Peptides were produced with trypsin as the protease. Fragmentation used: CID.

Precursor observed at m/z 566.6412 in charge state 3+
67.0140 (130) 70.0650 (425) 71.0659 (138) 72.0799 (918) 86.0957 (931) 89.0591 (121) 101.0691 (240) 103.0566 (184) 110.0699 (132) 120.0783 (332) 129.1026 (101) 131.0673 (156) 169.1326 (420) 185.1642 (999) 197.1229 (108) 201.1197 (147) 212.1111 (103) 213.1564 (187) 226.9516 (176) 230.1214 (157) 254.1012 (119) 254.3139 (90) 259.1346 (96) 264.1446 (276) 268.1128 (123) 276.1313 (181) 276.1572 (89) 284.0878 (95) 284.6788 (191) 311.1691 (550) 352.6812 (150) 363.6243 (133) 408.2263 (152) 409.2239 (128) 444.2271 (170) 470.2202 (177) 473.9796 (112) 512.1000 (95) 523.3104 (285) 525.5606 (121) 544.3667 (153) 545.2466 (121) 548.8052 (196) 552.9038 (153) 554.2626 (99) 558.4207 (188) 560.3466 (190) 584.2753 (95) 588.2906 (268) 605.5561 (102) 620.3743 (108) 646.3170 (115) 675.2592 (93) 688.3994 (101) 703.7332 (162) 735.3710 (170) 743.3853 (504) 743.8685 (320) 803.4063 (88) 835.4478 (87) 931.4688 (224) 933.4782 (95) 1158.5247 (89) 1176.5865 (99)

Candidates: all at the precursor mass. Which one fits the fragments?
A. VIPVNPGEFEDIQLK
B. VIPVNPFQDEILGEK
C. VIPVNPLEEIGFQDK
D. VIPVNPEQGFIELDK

VIPVNPFQDEILGEK, labeled B.

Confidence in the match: confident
Ions assigned:
70.07,immonium P
72.08,immonium V
86.10,immonium L/I
101.07,immonium Q
120.08,immonium F
129.10,y1-H2O
185.16,a2
213.16,b2
276.16,y2
311.17,PVN internal
588.29,y10 2+
620.37,b6
688.40,y6
743.39,y13 2+
803.41,y7
931.47,y8